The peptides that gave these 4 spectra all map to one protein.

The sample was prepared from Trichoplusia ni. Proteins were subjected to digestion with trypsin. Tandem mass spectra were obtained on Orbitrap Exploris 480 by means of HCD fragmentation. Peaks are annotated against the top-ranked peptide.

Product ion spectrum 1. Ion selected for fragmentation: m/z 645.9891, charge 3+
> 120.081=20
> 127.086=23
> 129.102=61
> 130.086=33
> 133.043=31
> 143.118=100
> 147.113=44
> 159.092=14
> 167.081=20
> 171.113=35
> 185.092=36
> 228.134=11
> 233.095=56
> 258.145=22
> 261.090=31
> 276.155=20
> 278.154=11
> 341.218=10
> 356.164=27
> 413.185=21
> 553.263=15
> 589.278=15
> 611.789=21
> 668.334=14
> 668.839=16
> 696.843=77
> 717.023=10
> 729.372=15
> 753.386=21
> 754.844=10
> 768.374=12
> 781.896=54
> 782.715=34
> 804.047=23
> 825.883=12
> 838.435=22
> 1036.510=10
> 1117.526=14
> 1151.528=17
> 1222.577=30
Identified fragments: y1 +K 147.113, y2 +E 276.155, y9 1036.510, y10 +D 1151.528, y11 +A 1222.577, y11(2+) 611.789, y12(2+) +I 668.334, y13(2+) +G 696.843, y14(2+) +L 753.386, y15(2+) +G 781.896, y16(2+) +L 838.435, b2 +EM 261.090, y1-H2O 129.102, y1-NH3 130.086, y2-H2O 258.145, b3-H2O 356.164, b4-H2O 413.185, a2 233.095, internal-LG-CO 143.118, internal-LG 171.113, internal-GLG 228.134, internal-LGLG 341.218, y12(2+) iso1 668.839
Candidate sequences:
#1 EMLGLGIADMTRATAEEK	0.99

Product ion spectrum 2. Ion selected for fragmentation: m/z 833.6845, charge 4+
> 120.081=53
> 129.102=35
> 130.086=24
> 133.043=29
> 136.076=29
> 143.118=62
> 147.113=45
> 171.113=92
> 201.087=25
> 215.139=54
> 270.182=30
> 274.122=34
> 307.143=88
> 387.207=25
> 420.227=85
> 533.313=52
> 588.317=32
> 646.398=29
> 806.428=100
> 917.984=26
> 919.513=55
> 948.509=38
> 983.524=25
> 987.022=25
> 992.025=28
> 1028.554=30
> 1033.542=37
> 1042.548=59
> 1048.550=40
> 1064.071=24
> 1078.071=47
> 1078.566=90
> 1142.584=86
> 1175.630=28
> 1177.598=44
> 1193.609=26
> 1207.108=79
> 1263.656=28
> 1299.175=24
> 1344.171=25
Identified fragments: y1 +K 147.113, y2 +C[Carbamidomethyl] 307.143, y3 +L 420.227, y4 +I 533.313, y5 +I 646.398, y6 +C[Carbamidomethyl] 806.428, y7 +L 919.513, y8 +E 1048.550, y9 +E 1177.598, b2 +VA 171.113, b3 +V 270.182, b17(2+) 948.509, b18(2+) +S 992.025, b19(2+) +T 1042.548, b20(2+) +A 1078.071, b21(2+) +E 1142.584, b22(2+) +E 1207.108, b23(2+) +L 1263.656, y1-H2O 129.102, y1-NH3 130.086, b18-NH3(2+) 983.524, b19-H2O(2+) 1033.542, a2 143.118, internal-AE 201.087, internal-LC[Carbamidomethyl] 274.122, internal-LC[Carbamidomethyl]I 387.207, Imm-C(cam) 133.043, b20(2+) iso1 1078.566
Candidate sequences:
#1 VAVVTDRLPNIIRC[Carbamidomethyl]SSNSTAEELC[Carbamidomethyl]IILC[Carbamidomethyl]K	0.99

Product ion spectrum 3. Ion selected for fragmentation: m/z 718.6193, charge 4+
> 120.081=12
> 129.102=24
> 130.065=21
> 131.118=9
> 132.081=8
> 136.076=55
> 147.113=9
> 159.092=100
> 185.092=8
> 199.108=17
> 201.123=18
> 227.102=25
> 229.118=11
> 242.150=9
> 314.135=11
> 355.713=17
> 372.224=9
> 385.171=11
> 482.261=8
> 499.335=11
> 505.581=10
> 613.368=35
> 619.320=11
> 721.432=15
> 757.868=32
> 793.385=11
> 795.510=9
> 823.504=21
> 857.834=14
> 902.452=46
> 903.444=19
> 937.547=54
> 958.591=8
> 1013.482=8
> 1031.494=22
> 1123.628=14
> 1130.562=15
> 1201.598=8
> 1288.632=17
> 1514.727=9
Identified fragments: y1 +K 147.113, y4 +FST 482.261, y5 +H 619.320, y7 +PW 902.452, y8 +E 1031.494, y9 +V 1130.562, y10 +A 1201.598, y11 +S 1288.632, y13 +PE 1514.727, y13(2+) 757.868, y13(3+) 505.581, y14(2+) +A 793.385, b5 613.368, b6(2+) +P 355.713, b7 +I 823.504, b8 +N 937.547, b9 +W 1123.628, y1-H2O 129.102, y8-H2O 1013.482, a7 795.510, internal-PE-CO 199.108, internal-VE-CO 201.123, internal-PE 227.102, internal-VE 229.118, internal-PES 314.135, internal-APES 385.171, Imm-F 120.081, Imm-Y 136.076
Candidate sequences:
#1 TERLLPINWYAPESAVEPWHFSTK	0.99

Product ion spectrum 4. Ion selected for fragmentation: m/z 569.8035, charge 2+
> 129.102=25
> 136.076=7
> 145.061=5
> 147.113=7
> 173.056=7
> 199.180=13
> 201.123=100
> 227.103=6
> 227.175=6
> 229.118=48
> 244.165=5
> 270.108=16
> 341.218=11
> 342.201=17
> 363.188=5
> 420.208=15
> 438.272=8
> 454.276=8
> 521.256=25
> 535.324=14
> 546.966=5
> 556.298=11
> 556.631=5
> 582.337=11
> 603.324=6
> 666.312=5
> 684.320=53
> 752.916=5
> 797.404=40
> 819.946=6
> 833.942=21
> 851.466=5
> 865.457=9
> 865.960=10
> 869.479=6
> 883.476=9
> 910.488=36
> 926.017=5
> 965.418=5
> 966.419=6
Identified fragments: y1 +K 147.113, y3 +SE 363.188, y4 +G 420.208, y5 +T 521.256, y6 +Y 684.320, y7 +L 797.404, y8 +L 910.488, b2 +DI 229.118, b3 +L 342.201, y1-H2O 129.102, y6-H2O 666.312, a2 201.123, internal-GS 145.061, internal-IL-CO 199.180, internal-IL 227.175, Imm-Y 136.076
Candidate sequences:
#1 DILLYTGSEK	0.99

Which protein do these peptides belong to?
non-specific protein-tyrosine kinase (LOC113495033, A0A7E5VM51).

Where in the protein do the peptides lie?
VAVVTDRLPNIIRCSSNSTAEELCIILCK (10-38), EMLGLGIADMTRATAEEK (123-140), DILLYTGSEK (456-465), TERLLPINWYAPESAVEPWHFSTK (1008-1031).

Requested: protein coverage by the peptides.
7% coverage, from 81 of 1111 residues.